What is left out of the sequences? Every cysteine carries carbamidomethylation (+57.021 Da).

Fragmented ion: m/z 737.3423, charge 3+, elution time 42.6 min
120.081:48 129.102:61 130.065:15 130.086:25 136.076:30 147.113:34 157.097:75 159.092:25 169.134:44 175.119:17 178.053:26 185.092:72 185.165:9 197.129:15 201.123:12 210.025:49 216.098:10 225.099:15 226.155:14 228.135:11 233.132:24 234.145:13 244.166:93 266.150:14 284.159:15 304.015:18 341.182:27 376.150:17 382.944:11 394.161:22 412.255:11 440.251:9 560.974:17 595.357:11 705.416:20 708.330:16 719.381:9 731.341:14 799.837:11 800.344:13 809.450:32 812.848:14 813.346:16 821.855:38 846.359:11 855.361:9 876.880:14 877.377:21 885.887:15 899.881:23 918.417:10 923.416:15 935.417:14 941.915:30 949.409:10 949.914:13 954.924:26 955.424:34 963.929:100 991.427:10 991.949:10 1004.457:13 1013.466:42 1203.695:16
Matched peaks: {"imm F": 120.081, "y1-H2O": 129.102, "y1-NH3": 130.086, "y1": 147.113, "a2": 157.097, "internal-PV-CO": 169.134, "b2": 185.092, "internal-PV": 197.129, "internal-VQ": 228.135, "y2": 234.145, "b3-H2O": 266.150, "b3": 284.159, "b4": 341.182, "a5": 412.255, "b5": 440.251, "y19³⁺": 708.330, "parent-H2O³⁺": 731.341, "y7": 800.344, "y14-H2O²⁺": 812.848, "y14-NH3²⁺": 813.346, "y14²⁺": 821.855, "y15-H2O²⁺": 876.880, "y15-NH3²⁺": 877.377, "y15²⁺": 885.887, "b17²⁺": 923.416, "y16²⁺": 935.417, "y17-H2O²⁺": 954.924, "y17-NH3²⁺": 955.424, "y17²⁺": 963.929, "y18-H2O²⁺": 1004.457, "y18²⁺": 1013.466}
Match: SPVGVQPILNEHTFCAGMSK with a calcium ion in place of two protons (+37.947 Da) (unlocalised), probability 40%
Precursor neutral mass: 2209.005 Da

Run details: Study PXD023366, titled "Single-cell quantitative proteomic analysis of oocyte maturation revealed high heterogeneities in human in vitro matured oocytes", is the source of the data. Derived from Homo sapiens. Single oocytes lysed in RapiGest, reduced with DTT, alkylated with iodoacetamide, digested with trypsin, desalted on StageTips; label-free LC-MS/MS on a Q Exactive HF. The sample: material: oocyte (single cell); time: metaphase II; treatment: in vivo maturation. Proteolysis: trypsin. Instrument: Q Exactive HF, HCD.